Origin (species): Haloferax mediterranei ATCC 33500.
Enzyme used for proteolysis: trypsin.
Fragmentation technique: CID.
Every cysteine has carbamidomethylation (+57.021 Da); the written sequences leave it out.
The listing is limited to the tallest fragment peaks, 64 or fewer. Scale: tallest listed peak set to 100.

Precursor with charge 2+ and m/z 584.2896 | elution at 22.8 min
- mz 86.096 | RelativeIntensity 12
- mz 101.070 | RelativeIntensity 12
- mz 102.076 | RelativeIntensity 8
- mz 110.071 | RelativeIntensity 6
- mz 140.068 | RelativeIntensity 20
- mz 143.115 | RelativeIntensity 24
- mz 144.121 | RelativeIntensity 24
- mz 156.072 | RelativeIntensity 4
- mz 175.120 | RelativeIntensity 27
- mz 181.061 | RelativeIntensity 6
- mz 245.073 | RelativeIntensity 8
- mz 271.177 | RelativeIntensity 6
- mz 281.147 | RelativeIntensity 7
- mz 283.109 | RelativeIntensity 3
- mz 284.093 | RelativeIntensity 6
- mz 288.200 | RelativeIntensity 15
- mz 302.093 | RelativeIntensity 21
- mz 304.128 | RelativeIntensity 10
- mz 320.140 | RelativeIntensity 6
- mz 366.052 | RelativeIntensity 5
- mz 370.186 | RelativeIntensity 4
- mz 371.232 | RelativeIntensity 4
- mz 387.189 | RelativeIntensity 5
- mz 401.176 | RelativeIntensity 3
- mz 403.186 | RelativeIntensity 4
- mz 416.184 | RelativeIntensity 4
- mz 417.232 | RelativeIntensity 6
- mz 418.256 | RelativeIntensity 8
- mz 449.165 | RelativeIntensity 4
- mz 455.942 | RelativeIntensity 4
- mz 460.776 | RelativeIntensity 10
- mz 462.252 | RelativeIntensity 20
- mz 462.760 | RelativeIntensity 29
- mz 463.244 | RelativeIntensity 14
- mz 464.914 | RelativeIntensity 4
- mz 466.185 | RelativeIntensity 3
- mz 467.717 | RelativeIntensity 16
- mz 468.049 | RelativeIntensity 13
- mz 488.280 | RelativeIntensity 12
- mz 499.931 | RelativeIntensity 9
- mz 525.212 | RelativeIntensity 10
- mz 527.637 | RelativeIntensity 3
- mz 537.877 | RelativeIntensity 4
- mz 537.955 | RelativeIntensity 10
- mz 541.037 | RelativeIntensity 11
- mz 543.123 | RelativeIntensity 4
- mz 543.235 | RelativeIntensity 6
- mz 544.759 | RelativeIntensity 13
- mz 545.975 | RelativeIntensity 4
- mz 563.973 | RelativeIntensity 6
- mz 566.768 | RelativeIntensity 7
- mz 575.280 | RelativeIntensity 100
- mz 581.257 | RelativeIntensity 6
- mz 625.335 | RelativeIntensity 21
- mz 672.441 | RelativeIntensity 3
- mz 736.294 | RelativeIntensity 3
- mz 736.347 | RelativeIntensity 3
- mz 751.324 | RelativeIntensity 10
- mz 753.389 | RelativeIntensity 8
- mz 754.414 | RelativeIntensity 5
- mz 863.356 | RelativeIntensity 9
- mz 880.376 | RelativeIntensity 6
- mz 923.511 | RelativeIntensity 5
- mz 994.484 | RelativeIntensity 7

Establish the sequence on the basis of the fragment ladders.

Charge 2+ and m/z 584.2896 put the neutral mass of the precursor at 1166.565 Da.

Take water plus a proton (19.018) as the start and read the y series from the C-terminus:
y1 175.120: +156.102 = R
y2 288.200: +113.080 = L/I
y4 488.280: +200.080 = tentatively A + E, order unknown
y5 625.335: +137.055 = H
y6 753.389: +128.054 = Q
y8 923.511: +170.122 = tentatively A + V, or G + L/I, order unknown
Between the last y ion and the whole peptide (MH+): 244.06 = tentatively D + E, order unknown

b ions in order from the N-terminus, measured from a proton (1.007):
b2 245.073: +244.066 = tentatively D + E, order unknown
b3 302.093: +57.020 = G
b5 543.235: +241.142 = tentatively L/I + Q, order unknown
b7 751.324: +208.089 = tentatively A + H, order unknown
b8 880.376: +129.052 = E
Beyond the last b ion, up to the whole peptide (MH+, less water): 269.19 = tentatively L/I + R, order unknown

Joining the ladders at b 302.093 and y 753.389: 113.10 = L/I
Joining the ladders at b 751.324 and y 488.280: 71.02 = A

Together the steps give (244.066 Da)GLQHAELR, with each open stretch written as its mass. Read L as L or I.

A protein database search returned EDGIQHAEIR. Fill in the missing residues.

244.066: ED, 244.070 by calculation
Peptide mass: 1166.568 Da (calculated).

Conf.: almost certain, 99%
Peak labels: immonium L/I (86.096) | immonium Q (101.070) | immonium H (110.071) | y1 (175.120) | b2 (245.073) | y2-NH3 (271.177) | b3-H2O (284.093) | y2 (288.200) | b3 (302.093) | y8²⁺ (462.252) | y4 (488.280) | b5 (543.235) | parent-H2O²⁺ (575.280) | y5 (625.335) | b7 (751.324) | y6 (753.389) | b8-NH3 (863.356) | b8 (880.376) | y8 (923.511)